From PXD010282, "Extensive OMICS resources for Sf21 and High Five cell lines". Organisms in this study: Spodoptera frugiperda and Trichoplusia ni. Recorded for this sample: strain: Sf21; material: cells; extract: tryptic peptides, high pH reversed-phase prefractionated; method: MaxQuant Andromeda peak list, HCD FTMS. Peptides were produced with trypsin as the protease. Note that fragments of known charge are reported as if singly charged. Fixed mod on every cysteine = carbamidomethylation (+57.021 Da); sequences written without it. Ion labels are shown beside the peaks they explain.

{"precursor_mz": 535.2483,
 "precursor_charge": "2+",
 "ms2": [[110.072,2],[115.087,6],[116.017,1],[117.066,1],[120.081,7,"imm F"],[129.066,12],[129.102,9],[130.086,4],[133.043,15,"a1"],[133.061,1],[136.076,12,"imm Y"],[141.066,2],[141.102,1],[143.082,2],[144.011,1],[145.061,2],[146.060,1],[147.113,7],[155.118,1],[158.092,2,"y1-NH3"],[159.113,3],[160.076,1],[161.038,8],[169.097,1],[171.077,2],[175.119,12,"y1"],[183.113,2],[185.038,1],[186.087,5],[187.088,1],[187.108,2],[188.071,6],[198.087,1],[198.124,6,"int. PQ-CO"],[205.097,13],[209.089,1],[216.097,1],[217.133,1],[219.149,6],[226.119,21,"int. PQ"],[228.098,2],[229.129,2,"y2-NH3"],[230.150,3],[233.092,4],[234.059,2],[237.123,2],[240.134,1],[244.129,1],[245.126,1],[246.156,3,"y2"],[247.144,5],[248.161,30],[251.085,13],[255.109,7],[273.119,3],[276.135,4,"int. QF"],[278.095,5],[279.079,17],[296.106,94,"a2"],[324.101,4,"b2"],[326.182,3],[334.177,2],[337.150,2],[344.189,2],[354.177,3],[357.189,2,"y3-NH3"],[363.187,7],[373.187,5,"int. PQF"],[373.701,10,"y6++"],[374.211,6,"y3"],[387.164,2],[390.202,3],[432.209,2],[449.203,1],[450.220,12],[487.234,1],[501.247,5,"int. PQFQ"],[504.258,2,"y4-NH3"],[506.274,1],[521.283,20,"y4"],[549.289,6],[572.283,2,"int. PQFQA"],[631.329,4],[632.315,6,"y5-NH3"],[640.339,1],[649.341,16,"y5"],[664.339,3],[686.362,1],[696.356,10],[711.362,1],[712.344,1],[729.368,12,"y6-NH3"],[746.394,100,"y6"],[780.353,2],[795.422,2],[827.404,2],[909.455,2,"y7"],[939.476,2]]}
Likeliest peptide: CYPQFQAR, near certain
Mods: only the fixed ones; Mass error: +0.9 ppm; Observed mass: 1068.482 Da; Residues the ladder does not order: none